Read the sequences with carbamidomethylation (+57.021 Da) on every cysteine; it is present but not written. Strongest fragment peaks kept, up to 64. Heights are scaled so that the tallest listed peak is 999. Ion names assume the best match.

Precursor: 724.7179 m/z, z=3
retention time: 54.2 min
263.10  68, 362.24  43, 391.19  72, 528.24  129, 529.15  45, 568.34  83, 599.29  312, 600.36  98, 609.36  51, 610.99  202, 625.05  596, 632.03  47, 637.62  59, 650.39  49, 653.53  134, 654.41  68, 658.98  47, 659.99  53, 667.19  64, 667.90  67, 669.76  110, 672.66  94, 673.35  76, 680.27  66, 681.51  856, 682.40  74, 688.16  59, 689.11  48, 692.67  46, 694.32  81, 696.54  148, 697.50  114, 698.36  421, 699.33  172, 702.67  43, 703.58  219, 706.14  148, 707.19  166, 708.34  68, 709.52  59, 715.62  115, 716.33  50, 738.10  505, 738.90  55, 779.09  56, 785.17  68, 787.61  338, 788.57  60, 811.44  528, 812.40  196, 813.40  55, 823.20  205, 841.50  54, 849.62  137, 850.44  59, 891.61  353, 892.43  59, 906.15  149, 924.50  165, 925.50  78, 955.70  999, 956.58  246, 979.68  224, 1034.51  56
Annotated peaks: y2 = 263.10, y3 = 391.19, y4 = 528.24, y5 = 599.29, y6 = 698.36, y7 = 811.44, y8 = 924.50, y13++ = 785.17, y14++ = 849.62, y15++ = 906.15, y16++ = 979.68, y16+++ = 653.53, b3 = 362.24, b9++ = 568.34, b10++ = 625.05, b11++ = 681.51, b12++ = 738.10, b13++ = 787.61, b14++ = 823.20, b15++ = 891.61, b16++ = 955.70, b17+++ = 669.76, y4 isotope = 529.15, y5 isotope = 600.36, y6 isotope = 699.33, y7 isotope = 812.40, y8 isotope = 925.50
First choice: DVM(+15.99)LENFRNLLLVAHQPF
Match confidence: secure, 99%
Runners-up: none found
Modifications: oxidation on M3; Chemical formula: C99H154N26O27S; Monoisotopic mass: 2171.1197 Da; Mass error: +5.6 ppm; Share of listed intensity explained: 70%; Residues the ladder does not order: D1-V2, N6-N9

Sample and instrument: Recorded for this sample: run type: standard; material: synthetic tryptic peptide pool. Instrument used: Orbitrap Fusion ETD. Fragmentation used: CID. Fragment m/z values are accurate only to about 0.5. Origin: chemical peptide synthesis.